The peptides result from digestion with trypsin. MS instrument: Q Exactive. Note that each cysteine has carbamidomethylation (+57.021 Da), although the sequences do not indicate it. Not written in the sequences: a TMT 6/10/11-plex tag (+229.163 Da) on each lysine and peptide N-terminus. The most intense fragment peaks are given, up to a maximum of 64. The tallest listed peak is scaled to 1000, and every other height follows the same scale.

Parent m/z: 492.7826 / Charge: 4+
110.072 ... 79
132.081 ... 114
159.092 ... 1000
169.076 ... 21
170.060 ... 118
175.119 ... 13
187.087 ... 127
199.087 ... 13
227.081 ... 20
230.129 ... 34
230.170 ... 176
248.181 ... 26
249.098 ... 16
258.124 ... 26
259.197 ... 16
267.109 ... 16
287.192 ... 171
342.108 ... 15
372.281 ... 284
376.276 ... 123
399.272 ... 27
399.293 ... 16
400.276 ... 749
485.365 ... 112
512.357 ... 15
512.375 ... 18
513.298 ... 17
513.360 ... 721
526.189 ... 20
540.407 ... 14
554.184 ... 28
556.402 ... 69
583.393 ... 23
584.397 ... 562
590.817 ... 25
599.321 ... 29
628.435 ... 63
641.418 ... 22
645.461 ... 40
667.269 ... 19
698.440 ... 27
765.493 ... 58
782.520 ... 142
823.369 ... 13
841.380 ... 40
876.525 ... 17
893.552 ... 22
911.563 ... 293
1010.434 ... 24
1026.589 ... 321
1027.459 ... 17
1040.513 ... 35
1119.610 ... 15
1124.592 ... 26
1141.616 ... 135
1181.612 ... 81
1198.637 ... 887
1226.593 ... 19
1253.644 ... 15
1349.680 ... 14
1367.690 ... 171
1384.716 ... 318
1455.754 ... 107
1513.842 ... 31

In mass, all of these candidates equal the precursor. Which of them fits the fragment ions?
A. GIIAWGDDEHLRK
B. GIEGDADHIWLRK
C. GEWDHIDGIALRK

GIIAWGDDEHLRK, choice A. How many b and y ions match? 13 for A, 4 for B and 3 for C.

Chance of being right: 0.99
Interpreted peaks: y1 at 376.276; y3 at 645.461; y4 at 782.520; y5 at 911.563; y6 at 1026.589; y7 at 1141.616; y8 at 1198.637; y9 at 1384.716; y10 at 1455.754; b1 at 287.192; b2 at 400.276; b3 at 513.360; b4 at 584.397; y3-NH3 at 628.435; y4-NH3 at 765.493; y5-H2O at 893.552; y7-NH3 at 1124.592; y8-NH3 at 1181.612; y8-H2O^2 at 590.817; y9-NH3 at 1367.690; a1 at 259.197; a2 at 372.281; a3 at 485.365; a4 at 556.402; int AW-CO at 230.129; int EH-H2O at 249.098; int AW at 258.124; int EH at 267.109; imm. H at 110.072; imm. W at 159.092; cleaved tag at 230.170